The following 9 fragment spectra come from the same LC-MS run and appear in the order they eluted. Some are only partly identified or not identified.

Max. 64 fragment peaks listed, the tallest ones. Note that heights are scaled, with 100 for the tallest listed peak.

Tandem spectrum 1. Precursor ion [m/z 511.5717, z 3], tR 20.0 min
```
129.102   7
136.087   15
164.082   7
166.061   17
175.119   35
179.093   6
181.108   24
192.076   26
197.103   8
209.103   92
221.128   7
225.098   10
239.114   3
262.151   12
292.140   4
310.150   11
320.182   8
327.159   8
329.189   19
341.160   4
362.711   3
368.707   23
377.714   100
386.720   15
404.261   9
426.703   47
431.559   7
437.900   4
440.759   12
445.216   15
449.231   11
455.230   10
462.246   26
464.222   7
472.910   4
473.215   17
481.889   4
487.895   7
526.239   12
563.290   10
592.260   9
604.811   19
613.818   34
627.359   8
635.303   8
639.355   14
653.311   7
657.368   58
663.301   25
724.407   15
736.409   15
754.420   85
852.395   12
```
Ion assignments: 377.714 [y7-H3PO4++] | 209.103 [b2+] | 754.420 [y7-H3PO4+] | 657.368 [y6-H3PO4+] | 426.703 [y7++] | 175.119 [y1+] | 613.818 [y11-H3PO4++] | 663.301 [b6-H2O+] | 181.108 [a2+] | 329.189 [y6-H3PO4++] | 473.215 [int HTFS] | 852.395 [y7+] | 526.239 [b5-H2O+] | 310.150 [b3+] | 225.098 [int SH] | 563.290 [y10-H3PO4++] | 404.261 [y3+] | 197.103 [int SH-CO] | 487.895 [y12+++] | 341.160 [b6++] | 292.140 [b3-H2O+] | 239.114 [int HT]
Potential peptides:
#1 AHTFSHPPSS[+79.9663]TKR - 55%
#2 AHTFSHPPS[+79.9663]STKR - 45%
Protein: TBC1 domain family member 4 (TBC1D4, O60343) | Taxon: Homo sapiens

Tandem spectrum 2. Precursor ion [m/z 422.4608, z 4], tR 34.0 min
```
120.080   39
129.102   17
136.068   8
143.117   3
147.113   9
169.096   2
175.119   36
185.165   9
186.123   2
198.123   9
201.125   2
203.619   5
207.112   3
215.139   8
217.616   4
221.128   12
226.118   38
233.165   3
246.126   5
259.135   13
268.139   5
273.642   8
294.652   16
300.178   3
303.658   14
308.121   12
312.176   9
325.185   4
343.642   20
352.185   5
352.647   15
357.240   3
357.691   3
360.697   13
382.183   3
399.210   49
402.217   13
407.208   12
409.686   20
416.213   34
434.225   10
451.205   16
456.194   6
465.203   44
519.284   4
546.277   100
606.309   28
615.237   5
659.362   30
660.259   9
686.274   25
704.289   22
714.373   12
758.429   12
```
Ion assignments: 546.277 [y4+] | 399.210 [y3+] | 465.203 [b8++] | 120.080 [imm(F)] | 226.118 [int PQ] | 175.119 [y1+] | 416.213 [b8-H3PO4++] | 659.362 [y5+] | 606.309 [b6-H3PO4+] | 686.274 [b6-H2O+] | 704.289 [b6+] | 343.642 [b6-H2O++] | 352.647 [b6++] | 303.658 [b6-H3PO4++] | 758.429 [y6+] | 308.121 [b5-H2O++] | 434.225 [b4-H3PO4+] | 312.176 [y2+] | 198.123 [int PQ-CO] | 273.642 [y4++] | 456.194 [b8-H2O++] | 615.237 [b5-H2O+] | 268.139 [b5-H3PO4++] | 352.185 [b7-H3PO4++] | 519.284 [y9-NH3++] | 217.616 [b4-H3PO4++] | 325.185 [int PQV] | 382.183 [y3-NH3+] | 169.096 [int AP]
Potential peptides:
#1 RAS[+79.9663]HTAPQVLFSHR - 99%
Elemental formula: C70H112N25O22P | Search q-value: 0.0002 | Protein: Actin-related protein 2/3 complex subunit 2 (ARPC2, O15144) | Taxon: Homo sapiens

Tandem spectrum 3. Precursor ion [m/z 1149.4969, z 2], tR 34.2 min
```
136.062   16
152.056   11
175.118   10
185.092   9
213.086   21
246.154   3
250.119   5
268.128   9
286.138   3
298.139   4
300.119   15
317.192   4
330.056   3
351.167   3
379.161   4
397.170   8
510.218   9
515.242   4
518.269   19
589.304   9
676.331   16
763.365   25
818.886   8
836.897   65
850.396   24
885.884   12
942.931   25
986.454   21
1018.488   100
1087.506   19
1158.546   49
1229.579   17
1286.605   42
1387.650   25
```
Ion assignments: 1018.488 [y12+] | 836.897 [y20-H3PO4++] | 1158.546 [y14-H3PO4+] | 1286.605 [y16-H3PO4+] | 1387.650 [y17-H3PO4+] | 942.931 [y22-H3PO4++] | 763.365 [y9+] | 850.396 [y10+] | 986.454 [y23-H3PO4++] | 213.086 [int PD] | 1087.506 [y13-H3PO4+] | 518.269 [y6+] | 1229.579 [y15-H3PO4+] | 676.331 [y8+] | 300.119 [int SPD] | 885.884 [y20++] | 175.118 [y1+] | 510.218 [b5-H2O+] | 268.128 [int PST-H2O] | 185.092 [int SP] | 589.304 [y7+] | 397.170 [int SPDP] | 298.139 [b3-H2O+] | 515.242 [int PSTTGA] | 317.192 [y3+] | 246.154 [y2+] | 286.138 [int PST]
Potential peptides:
#1 EVSPDPSTTGAAS[+79.9663]PASSSAGGSAAR - 99%
Elemental formula: C88H145N28O42P | Protein: Endothelial transcription factor GATA-2 (GATA2, P23769) | Taxon: Homo sapiens

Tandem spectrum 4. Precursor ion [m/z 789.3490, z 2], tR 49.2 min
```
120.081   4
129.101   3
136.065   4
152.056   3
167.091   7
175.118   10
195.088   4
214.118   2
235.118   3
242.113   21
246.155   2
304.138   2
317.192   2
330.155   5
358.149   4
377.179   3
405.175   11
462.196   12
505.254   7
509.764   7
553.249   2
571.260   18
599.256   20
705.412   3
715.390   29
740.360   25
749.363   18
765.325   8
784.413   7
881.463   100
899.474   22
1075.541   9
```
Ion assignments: 881.463 [y9-H3PO4+] | 715.390 [y7+] | 740.360 [parent-H3PO4++] | 242.113 [b2+] | 599.256 [b5+] | 571.260 [a5+] | 462.196 [b4+] | 405.175 [b3+] | 175.118 [y1+] | 1075.541 [y11-H3PO4+] | 765.325 [b7-H3PO4+] | 784.413 [y8-H3PO4+] | 505.254 [y5+] | 167.091 [int GH-CO] | 509.764 [y10-H3PO4++] | 358.149 [int YGH] | 195.088 [int GH] | 235.118 [int HP] | 377.179 [a3+] | 317.192 [y3+] | 214.118 [a2+] | 246.155 [y2+]
Potential peptides:
#1 [+42.0106]-AQYGHPS[+79.9663]PLGMAAR - 99%
Elemental formula: C65H101N20O22PS | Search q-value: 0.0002 | Protein: Ubiquitin-associated and SH3 domain-containing protein B (UBASH3B, Q8TF42) | Taxon: Homo sapiens

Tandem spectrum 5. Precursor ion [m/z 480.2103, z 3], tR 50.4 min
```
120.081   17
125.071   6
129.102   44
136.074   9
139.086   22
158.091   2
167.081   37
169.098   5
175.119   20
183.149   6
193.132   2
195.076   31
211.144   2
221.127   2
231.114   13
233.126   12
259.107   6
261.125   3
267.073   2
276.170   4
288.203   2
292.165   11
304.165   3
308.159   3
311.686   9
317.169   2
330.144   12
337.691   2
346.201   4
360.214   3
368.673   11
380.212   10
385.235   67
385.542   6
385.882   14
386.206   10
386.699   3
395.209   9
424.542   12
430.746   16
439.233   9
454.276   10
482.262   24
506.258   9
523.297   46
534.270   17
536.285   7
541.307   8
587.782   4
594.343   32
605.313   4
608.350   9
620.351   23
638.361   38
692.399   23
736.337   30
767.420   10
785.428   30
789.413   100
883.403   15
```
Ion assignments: 638.361 [y6-H3PO4+] | 167.081 [b2-H3PO4+] | 785.428 [y7-H3PO4+] | 736.337 [y6+] | 175.119 [y1+] | 120.081 [imm(F)] | 883.403 [y7+] | 330.144 [b3-H3PO4+] | 424.542 [y10+++] | 368.673 [y6++] | 454.276 [y4-H3PO4+] | 136.074 [imm(Y)] | 439.233 [int YKF] | 506.258 [y8++] | 541.307 [y5-H3PO4+] | 536.285 [int PYKF] | 587.782 [y9++] | 605.313 [b5-H3PO4+] | 193.132 [y3++] | 288.203 [y2+] | 158.091 [y1-NH3+]
Potential peptides:
#1 S[+79.9663]PYKFPSS[+79.9663]PLR - 90%
#2 S[+79.9663]PYKFPS[+79.9663]SPLR - 5%
Elemental formula: C60H93N15O22P2 | Protein: Retinoblastoma-associated protein (RB1, P06400) | Taxon: Homo sapiens

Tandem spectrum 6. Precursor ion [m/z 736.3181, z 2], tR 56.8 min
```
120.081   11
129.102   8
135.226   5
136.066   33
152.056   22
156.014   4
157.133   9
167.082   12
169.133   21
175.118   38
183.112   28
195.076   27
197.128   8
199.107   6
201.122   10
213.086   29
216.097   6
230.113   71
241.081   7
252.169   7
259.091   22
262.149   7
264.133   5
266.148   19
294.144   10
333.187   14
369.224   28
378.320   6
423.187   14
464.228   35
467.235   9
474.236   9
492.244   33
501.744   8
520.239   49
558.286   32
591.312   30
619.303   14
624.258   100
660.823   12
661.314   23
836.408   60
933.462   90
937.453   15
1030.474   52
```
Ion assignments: 624.258 [y5+] | 933.462 [y8+] | 836.408 [y7+] | 175.118 [y1+] | 464.228 [y4+] | 558.286 [y10-H3PO4++] | 259.091 [b2+] | 333.187 [y3+] | 467.235 [y8++] | 501.744 [y9-H3PO4++] | 241.081 [b2-H2O+] | 262.149 [y2+]
Potential peptides:
#1 EELS[+79.9663]PVLC[+57.0215]MASR - 99%
Elemental formula: C57H99N16O23PS2 | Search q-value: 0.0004 | Protein: Zinc finger protein PLAGL2 (PLAGL2, Q9UPG8) | Taxon: Homo sapiens

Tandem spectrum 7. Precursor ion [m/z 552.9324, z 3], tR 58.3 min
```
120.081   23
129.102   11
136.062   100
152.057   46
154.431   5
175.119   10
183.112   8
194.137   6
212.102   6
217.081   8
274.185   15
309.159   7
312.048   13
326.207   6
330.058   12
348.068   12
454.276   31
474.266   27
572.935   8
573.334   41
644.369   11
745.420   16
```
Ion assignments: 573.334 [y5+] | 474.266 [y4+] | 745.420 [y7+] | 274.185 [y2+] | 644.369 [y6+] | 175.119 [y1+]
Potential peptides:
#1 SSSLES[+79.9663]LQTAVAEVR - 25%
#2 S[+79.9663]SSLESLQTAVAEVR - 25%
#3 SS[+79.9663]SLESLQTAVAEVR - 20%
#4 SSS[+79.9663]LESLQTAVAEVR - 20%
Protein: Partitioning defective 3 homolog B (PARD3B, Q8TEW8) | Taxon: Homo sapiens

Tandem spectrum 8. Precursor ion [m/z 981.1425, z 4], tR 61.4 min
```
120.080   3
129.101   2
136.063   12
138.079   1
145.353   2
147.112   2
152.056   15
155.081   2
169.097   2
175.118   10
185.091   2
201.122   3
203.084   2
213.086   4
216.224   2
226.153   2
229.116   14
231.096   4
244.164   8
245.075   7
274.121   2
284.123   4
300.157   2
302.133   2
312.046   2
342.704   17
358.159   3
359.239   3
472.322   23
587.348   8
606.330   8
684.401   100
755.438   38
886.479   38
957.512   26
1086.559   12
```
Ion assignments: 684.401 [y6+] | 755.438 [y7+] | 886.479 [y8+] | 957.512 [y9+] | 472.322 [y4+] | 342.704 [y6++] | 229.116 [b2+] | 1086.559 [y10+] | 175.118 [y1+] | 587.348 [y5+] | 245.075 [int DE] | 284.123 [int APD] | 231.096 [int TE] | 213.086 [int PD] | 358.159 [b3+] | 201.122 [a2+] | 359.239 [y3+] | 302.133 [int TEA] | 185.091 [int PS] | 169.097 [int AP] | 274.121 [int AMA] | 203.084 [int AM]
Potential peptides:
#1 IDEPST[+79.9663]PYHSMMGDDEDAC[+57.0215]SDTEATEAMAPDILAR - 35%
#2 IDEPS[+79.9663]TPYHSMMGDDEDAC[+57.0215]SDTEATEAMAPDILAR - 15%
#3 IDEPSTPYHS[+79.9663]MMGDDEDAC[+57.0215]SDTEATEAMAPDILAR - 15%
#4 IDEPSTPYHSMMGDDEDAC[+57.0215]S[+79.9663]DTEATEAMAPDILAR - 10%
#5 other - 25%

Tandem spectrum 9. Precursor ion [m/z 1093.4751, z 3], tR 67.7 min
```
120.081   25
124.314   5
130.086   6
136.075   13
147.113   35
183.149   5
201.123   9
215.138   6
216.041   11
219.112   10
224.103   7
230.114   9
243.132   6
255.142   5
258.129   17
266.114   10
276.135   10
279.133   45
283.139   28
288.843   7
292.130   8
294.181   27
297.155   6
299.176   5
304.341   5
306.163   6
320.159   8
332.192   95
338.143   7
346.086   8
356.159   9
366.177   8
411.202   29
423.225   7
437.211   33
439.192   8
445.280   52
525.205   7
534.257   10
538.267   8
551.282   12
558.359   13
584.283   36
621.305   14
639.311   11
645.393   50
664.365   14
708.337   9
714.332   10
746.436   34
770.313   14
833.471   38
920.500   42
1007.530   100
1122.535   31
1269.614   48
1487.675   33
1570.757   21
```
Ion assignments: 1007.530 [y10+] | 332.192 [y3+] | 445.280 [y4+] | 645.393 [y6+] | 920.500 [y9+] | 833.471 [y8+] | 147.113 [y1+] | 746.436 [y7+] | 411.202 [a4+] | 120.081 [imm(F)] | 621.305 [b6-H2O+] | 558.359 [y5+] | 136.075 [imm(Y)] | 639.311 [b6+] | 276.135 [b3+] | 219.112 [b2+] | 201.123 [int VT] | 708.337 [b7-H2O+] | 439.192 [b4+] | 538.267 [b5+] | 320.159 [int GYV] | 292.130 [int AGY] | 346.086 [int DDD] | 243.132 [int EL] | 130.086 [y1-NH3+] | 215.138 [int EL-CO]
Potential peptides:
#1 FAGYVTSIAAT[+79.9663]ELEDDDDDYSSSTSLLGQK - 45%
#2 FAGYVTS[+79.9663]IAATELEDDDDDYSSSTSLLGQK - 30%
#3 FAGYVTSIAATELEDDDDDY[+79.9663]SSSTSLLGQK - 5%
#4 other - 20%
Protein: Splicing factor 3B subunit 1 (SF3B1, O75533) | Taxon: Homo sapiens

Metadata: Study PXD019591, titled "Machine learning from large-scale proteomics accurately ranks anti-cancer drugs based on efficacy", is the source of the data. Derived from Homo sapiens. Sample conditions: material: cancer cell line. Enzyme: trypsin. Instrument of acquisition: Q Exactive Plus.